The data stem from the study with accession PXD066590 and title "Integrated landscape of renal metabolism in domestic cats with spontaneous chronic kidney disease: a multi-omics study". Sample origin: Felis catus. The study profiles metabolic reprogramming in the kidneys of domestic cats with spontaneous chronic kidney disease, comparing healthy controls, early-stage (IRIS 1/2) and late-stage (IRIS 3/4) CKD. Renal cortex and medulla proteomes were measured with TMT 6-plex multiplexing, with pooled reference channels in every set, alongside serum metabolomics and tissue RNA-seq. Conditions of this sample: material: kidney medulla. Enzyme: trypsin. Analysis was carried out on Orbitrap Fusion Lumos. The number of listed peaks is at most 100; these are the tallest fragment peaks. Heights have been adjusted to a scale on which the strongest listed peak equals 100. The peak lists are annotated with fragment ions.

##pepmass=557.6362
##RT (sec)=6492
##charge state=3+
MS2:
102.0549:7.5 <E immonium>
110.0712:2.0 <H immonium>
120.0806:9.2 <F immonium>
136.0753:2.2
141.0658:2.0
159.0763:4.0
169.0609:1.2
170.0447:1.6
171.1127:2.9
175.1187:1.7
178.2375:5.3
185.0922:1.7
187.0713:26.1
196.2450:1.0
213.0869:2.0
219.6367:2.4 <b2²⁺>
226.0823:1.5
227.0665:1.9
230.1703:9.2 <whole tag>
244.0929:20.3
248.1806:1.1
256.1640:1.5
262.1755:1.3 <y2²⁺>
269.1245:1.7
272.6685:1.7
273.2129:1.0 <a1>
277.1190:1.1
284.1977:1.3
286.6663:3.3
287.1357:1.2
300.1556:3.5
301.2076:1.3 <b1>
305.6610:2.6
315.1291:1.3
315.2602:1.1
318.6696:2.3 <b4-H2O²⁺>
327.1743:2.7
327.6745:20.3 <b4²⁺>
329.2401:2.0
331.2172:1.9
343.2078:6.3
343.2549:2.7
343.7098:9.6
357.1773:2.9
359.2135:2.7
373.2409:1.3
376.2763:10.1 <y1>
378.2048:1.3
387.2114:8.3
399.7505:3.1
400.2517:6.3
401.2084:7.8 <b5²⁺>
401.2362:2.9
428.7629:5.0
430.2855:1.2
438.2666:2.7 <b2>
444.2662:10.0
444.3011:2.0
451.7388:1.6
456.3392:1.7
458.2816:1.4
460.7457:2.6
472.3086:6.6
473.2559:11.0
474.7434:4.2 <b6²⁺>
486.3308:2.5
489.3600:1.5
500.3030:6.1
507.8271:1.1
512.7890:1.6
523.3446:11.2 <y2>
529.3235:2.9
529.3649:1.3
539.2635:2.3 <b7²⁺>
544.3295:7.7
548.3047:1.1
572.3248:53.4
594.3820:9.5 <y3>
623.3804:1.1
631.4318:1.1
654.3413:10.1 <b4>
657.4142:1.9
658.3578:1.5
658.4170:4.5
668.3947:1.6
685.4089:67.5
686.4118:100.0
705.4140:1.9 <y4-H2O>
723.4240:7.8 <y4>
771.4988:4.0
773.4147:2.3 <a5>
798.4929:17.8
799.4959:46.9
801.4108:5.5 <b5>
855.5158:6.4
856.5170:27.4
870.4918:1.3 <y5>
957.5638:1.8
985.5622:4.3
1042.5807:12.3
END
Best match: [TMT6plex]-AHTDFFEAFK[TMT6plex]
Estimated probability: 0.99
Mass error: -0.1 ppm
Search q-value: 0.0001
Precursor neutral mass: 1669.887 Da
Stretches of unproven order: T3-D4